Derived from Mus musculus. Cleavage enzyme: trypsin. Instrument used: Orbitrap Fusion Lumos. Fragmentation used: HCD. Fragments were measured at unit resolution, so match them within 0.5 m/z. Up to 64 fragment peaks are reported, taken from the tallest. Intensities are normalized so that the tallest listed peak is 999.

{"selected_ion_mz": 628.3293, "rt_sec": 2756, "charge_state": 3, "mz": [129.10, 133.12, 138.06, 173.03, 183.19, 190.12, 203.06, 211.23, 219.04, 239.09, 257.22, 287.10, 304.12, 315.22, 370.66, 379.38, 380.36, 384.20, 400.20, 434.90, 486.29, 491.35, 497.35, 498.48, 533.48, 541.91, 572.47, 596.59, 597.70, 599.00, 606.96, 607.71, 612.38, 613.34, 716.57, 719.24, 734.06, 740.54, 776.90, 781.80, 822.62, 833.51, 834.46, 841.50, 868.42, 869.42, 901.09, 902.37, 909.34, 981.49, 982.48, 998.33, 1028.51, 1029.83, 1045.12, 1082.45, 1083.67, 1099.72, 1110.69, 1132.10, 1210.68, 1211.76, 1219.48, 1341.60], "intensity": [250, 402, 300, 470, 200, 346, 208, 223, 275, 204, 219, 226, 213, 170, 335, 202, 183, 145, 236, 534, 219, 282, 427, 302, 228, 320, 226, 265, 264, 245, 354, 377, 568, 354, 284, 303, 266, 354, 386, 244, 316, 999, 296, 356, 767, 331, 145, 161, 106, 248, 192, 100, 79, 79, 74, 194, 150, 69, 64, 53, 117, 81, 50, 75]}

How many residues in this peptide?
The peptide is 17 residues long.

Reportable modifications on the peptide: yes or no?
No, there is none to report.

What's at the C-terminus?
The residue is asparagine (N).

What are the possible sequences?
GRVAIDQQLTQQQLNGN, probability 99%

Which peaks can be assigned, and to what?
133.12,y(1)
190.12,y(2)
304.12,y(3)
902.37,y(8)
384.20,b(4)
497.35,b(5)
612.38,b(6)
740.54,b(7)
370.66,b(7)++
868.42,b(8)
434.90,b(8)++
981.49,b(9)
491.35,b(9)++
541.91,b(10)++
1210.68,b(11)
734.06,b(13)++
287.10,y(3)-NH3
400.20,y(4)-NH3
869.42,b(8) isotope
982.48,b(9) isotope
1211.76,b(11) isotope